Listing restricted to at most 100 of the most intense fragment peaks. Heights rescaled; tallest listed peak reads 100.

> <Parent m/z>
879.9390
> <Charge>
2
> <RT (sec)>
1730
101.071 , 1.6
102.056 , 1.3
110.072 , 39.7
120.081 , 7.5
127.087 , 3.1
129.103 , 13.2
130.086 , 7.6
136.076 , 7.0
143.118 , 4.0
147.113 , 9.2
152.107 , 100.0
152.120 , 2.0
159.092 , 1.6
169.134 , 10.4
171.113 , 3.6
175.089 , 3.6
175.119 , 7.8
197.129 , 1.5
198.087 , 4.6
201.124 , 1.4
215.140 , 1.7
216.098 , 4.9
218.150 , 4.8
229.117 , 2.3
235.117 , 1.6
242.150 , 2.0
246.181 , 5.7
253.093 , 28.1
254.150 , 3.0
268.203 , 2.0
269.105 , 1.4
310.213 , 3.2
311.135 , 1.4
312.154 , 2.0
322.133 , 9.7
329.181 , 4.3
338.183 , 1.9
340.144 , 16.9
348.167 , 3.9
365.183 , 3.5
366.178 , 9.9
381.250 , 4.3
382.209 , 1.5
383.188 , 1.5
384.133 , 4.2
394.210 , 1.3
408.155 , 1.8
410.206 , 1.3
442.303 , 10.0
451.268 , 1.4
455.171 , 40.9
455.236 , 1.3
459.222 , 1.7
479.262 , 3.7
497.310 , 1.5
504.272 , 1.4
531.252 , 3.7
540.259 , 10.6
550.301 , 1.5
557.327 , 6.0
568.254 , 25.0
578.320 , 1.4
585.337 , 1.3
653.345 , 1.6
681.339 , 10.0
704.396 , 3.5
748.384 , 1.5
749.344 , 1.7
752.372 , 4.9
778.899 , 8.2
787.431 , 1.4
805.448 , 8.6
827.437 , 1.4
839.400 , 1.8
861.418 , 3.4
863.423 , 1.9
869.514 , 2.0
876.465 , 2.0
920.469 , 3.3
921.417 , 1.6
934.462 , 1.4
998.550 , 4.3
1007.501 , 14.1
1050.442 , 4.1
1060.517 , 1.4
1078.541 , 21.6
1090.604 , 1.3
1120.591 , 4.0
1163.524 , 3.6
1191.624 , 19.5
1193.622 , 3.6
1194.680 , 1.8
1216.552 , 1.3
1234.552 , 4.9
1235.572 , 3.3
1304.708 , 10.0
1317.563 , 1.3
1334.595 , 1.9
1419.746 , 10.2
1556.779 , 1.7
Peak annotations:
147.113	y1 +K
246.181	y2 +V
442.303	y3 +K[+68.0262]
557.327	y4 +D
704.396	y5 +F
805.448	y6 +T
920.469	y7 +D
1007.501	y8 +S
1078.541	y9 +A
1191.624	y10 +I
1304.708	y11 +I
1419.746	y12 +D
1556.779	y13 +H
778.899	y13++
340.144	b3 +AMH
455.171	b4 +D
568.254	b5 +I
681.339	b6 +I
752.372	b7 +A
839.400	b8 +S
1317.563	b12
129.103	y1-H2O
130.086	y1-NH3
787.431	y6-H2O
1060.517	y9-H2O
531.252	y9-NH3++
322.133	b3-H2O
175.089	a2
312.154	a3
540.259	a5
653.345	a6
201.124	internal-DI-CO
229.117	internal-DI
253.093	internal-HD
269.105	internal-MH
366.178	internal-HDI
384.133	internal-MHD
459.222	internal-FDK[+68.0262]
479.262	internal-HDII
110.072	H immonium
120.081	F immonium
Assignment: AMHDIIASDTFDK[+68.0262]VK
Probability correct: 99%
Close rivals: none
Formula: C78H123N19O25S
Theoretical neutral mass: 1757.8658 Da
Intensity explained: 60%
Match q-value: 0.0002
Protein match: Periplasmic chaperone Spy (spy, P77754)
Measured neutral mass: 1757.863 Da
Stretches of unproven order: A1-M2

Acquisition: The specimen is from Escherichia coli. Sample details: material: whole-cell protein; genotype: wild type; extract: crotonyl-lysine peptide enrichment. Peptides were generated by digestion with trypsin. How were the spectra acquired? On Q Exactive, using HCD.